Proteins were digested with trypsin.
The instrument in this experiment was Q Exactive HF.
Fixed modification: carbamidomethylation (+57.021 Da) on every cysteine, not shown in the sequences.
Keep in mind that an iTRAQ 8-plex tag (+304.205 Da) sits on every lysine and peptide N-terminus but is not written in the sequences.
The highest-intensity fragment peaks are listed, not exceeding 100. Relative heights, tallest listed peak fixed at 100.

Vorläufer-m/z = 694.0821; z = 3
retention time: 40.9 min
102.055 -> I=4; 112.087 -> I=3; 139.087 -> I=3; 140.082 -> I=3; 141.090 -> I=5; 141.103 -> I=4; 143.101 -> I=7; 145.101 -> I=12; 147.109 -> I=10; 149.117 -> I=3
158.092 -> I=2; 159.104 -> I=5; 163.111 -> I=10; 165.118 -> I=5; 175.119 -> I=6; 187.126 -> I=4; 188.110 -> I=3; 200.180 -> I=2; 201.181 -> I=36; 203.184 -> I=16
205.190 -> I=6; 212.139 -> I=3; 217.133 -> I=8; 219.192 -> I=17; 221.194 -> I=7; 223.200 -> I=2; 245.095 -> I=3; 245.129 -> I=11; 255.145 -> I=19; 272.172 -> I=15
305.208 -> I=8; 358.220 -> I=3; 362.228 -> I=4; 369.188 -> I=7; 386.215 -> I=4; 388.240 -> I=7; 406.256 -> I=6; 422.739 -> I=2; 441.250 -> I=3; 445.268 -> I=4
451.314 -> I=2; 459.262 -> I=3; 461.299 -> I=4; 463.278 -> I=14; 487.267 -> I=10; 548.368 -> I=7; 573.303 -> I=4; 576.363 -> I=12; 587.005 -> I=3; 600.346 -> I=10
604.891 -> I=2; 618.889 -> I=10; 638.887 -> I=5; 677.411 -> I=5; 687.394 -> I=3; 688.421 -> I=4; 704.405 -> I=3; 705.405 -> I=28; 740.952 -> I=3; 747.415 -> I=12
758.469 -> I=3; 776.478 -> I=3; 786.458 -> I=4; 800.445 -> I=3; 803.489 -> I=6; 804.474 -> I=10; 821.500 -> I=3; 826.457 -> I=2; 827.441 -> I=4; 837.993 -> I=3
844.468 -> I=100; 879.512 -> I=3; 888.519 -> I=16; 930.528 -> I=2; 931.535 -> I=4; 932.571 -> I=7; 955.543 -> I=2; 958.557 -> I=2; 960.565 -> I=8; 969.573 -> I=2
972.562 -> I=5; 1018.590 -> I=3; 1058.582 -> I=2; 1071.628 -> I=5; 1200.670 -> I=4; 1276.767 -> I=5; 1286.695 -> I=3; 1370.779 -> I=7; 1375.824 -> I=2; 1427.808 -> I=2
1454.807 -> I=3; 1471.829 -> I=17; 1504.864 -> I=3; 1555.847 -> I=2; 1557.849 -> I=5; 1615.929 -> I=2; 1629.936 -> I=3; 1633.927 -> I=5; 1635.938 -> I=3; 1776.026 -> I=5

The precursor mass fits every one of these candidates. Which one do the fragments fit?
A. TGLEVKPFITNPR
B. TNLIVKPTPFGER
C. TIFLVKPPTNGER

TGLEVKPFITNPR, choice A. Series b and y, matched ions: 21 for A, 3 for B and 3 for C.

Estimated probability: 0.99
Assignments: 102.055 imm. E | 112.087 imm. R-17 | 158.092 y1-17 | 175.119 y1 | 217.133 internal PF-28 | 245.129 internal PF | 255.145 y2-17 | 272.172 y2 | 369.188 y3-17 | 386.215 y3 | 406.256 b1 | 422.739 y7^2+ | 445.268 b2-18 | 459.262 internal PFIT | 463.278 b2 | 487.267 y4 | 548.368 a3 | 573.303 internal PFITN | 576.363 b3 | 600.346 y5 | 618.889 b6^2+ | 638.887 y8^2+ | 677.411 a4 | 687.394 b4-18 | 688.421 y9^2+ | 705.405 b4 | 740.952 b8^2+ | 747.415 y6 | 758.469 internal EVKP | 776.478 a5 | 786.458 b5-18 | 804.474 b5 | 826.457 y7-18 | 827.441 y7-17 | 837.993 y12^2+ | 844.468 y7 | 1276.767 y8 | 1375.824 y9 | 1504.864 y10